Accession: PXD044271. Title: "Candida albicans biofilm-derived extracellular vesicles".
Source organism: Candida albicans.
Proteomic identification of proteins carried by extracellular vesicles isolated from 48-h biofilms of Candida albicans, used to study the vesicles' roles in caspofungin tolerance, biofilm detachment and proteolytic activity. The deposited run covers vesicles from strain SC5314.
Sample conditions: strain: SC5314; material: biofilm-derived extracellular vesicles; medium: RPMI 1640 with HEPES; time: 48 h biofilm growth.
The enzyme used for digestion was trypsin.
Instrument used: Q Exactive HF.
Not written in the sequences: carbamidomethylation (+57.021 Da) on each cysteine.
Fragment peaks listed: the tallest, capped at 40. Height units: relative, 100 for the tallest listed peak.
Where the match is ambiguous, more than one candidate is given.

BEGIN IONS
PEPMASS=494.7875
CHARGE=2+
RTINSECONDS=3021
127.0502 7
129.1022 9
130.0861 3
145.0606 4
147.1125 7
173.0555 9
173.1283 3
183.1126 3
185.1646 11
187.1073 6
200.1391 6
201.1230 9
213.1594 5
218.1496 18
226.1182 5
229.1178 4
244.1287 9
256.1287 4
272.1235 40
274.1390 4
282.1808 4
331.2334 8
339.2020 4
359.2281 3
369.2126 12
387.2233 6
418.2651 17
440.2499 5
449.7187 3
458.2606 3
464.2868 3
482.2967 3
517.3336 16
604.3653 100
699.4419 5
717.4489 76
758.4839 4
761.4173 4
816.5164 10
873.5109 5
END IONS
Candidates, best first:
- GDVLSVSIAK, probability 0.99
Calculated mass: 987.5601 Da
Explained intensity: 85%
Backbone bonds with an ion: 8 of 9
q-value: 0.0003
Source protein: Small ribosomal subunit protein RACK1 (ASC1, P83774)
Location: 109-118
Taxon: Candida albicans
Residues the ladder does not order: G1-D2
Assignments: y1-H2O = 129.1022; y1-NH3 = 130.0861; a2 = 145.0606; y1 = 147.1125; b2 = 173.0555; int(VL-CO) = 185.1646; int(SV) = 187.1073; y2-H2O = 200.1391; y2-NH3 = 201.1230; int(VL) = 213.1594; y2 = 218.1496; a3 = 244.1287; int(SVS-H2O) = 256.1287; b3 = 272.1235; int(SVS) = 274.1390; y3 = 331.2334; y7²⁺ = 359.2281; int(LSVS) = 387.2233; y4 = 418.2651; y5 = 517.3336; y6 = 604.3653; y7-H2O = 699.4419; y7 = 717.4489; y8 = 816.5164